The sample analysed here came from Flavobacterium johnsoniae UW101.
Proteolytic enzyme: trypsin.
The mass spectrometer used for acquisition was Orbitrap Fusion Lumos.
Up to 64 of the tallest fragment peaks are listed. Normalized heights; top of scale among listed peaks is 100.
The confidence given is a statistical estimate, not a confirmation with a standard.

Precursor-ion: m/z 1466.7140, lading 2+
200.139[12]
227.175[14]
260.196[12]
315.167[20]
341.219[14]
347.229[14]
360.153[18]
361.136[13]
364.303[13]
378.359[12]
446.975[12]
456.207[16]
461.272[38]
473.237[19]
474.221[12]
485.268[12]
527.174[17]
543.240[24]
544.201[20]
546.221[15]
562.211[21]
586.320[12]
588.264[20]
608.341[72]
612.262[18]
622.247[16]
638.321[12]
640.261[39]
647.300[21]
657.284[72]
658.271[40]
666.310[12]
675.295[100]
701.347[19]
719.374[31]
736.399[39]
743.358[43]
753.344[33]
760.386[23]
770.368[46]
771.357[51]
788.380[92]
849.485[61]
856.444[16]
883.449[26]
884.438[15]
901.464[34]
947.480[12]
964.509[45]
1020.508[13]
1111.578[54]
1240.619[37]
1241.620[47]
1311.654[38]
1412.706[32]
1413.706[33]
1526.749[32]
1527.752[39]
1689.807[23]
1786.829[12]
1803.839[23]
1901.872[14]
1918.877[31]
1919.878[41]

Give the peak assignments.
y2	260.196
y3	347.229
y4	461.272
y5	608.341
y6	736.399
y7	849.485
y8	964.509
y9	1111.578
y10	1240.619
y11	1311.654
y12	1412.706
y13	1526.749
y14	1689.807
y15	1803.839
y16	1918.877
b5	474.221
b7	675.295
b8	788.380
b9	901.464
y6-NH3	719.374
y8-NH3	947.480
y15-NH3	1786.829
y16-NH3	1901.872
b5-H2O	456.207
b6-H2O	543.240
b7-H2O	657.284
b7-NH3	658.271
b8-H2O	770.368
b8-NH3	771.357
b9-H2O	883.449
b9-NH3	884.438
a7	647.300
a8	760.386
int. IL	227.175
int. SNI	315.167
int. NIL	341.219
int. TGSN	360.153
int. SDTG	361.136
y10 isotope	1241.620
y12 isotope	1413.706
y13 isotope	1527.752
y16 isotope	1919.878

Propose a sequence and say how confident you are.
ISDTGSNILIDNYNTAEFDLQFNSIK (99%)

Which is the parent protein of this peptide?
Uncharacterized protein (Fjoh_2051, A5FI91), residues 163 to 188.